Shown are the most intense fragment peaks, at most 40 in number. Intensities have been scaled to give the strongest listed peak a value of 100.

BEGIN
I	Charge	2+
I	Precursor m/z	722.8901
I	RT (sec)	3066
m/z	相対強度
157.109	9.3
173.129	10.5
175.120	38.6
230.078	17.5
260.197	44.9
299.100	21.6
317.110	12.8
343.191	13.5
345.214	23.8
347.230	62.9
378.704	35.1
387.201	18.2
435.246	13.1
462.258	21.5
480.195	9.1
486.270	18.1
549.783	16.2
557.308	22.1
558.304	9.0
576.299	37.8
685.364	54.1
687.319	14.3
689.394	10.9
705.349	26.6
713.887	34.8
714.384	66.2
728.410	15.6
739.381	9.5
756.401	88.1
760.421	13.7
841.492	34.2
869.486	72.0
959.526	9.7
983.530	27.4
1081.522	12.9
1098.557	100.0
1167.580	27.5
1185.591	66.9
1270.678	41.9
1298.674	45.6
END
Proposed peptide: RTEVAQAINDSLK [confident]
PTMs: none; Elemental formula: C60H105N19O22; Precursor error: -1.7 ppm; Cleavages seen: 10 of 12; Species: Bombyx mori; Neutral mass: 1443.766 Da; Stretches of unproven order: R1-E3
Assignments: 230.078 is internal ND, 260.197 is y(2), 299.100 is internal NDS-18, 317.110 is internal NDS, 347.230 is y(3), 378.704 is b(7)^2, 387.201 is b(3), 435.246 is b(8)^2, 462.258 is y(4), 486.270 is b(4), 549.783 is b(10)^2, 557.308 is b(5), 576.299 is y(5), 685.364 is b(6), 713.887 is parent-18^2, 714.384 is parent-17^2, 728.410 is a(7), 739.381 is b(7)-17, 756.401 is b(7), 760.421 is y(7), 841.492 is a(8), 869.486 is b(8), 959.526 is y(9), 983.530 is b(9), 1081.522 is b(10)-17, 1098.557 is b(10), 1167.580 is b(11)-18, 1185.591 is b(11), 1270.678 is y(12)-18, 1298.674 is b(12)

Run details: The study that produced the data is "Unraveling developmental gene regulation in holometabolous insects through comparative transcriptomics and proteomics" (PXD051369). The sample under study is from Bombyx mori. Conditions of this sample: material: whole animal; time: pupa, day 3 post-pupation; stage: pupa. The sample was digested using trypsin. The instrument was Orbitrap Exploris 480, and the fragmentation method was HCD.